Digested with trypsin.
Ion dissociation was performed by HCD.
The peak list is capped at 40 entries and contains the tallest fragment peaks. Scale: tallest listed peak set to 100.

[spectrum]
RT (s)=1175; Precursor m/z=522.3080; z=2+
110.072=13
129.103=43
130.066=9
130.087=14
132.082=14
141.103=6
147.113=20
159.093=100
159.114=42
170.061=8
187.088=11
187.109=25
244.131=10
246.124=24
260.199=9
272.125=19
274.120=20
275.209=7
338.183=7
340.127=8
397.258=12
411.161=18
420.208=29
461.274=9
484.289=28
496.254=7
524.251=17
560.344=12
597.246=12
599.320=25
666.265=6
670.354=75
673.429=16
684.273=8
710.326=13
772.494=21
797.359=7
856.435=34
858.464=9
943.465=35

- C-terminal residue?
  Lysine, K.

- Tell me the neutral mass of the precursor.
  1042.601 Da, calculated as (m/z − 1.00728) × 2.

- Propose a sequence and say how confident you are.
  DGVVLVGEKK, 99%

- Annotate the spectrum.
  y(1)-H2O = 129.103; y(1)-NH3 = 130.087; y(1) = 147.113; a(3) = 244.131; b(3) = 272.125; y(2) = 275.209; y(4) = 461.274; y(5) = 560.344; y(6) = 673.429; y(7) = 772.494

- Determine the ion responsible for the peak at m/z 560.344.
  Peak m/z 560.344 -> y(5): the last 5 residues (VGEKK), charge 1+.

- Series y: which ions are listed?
  y1, y2, y4, y5, y6 and y7.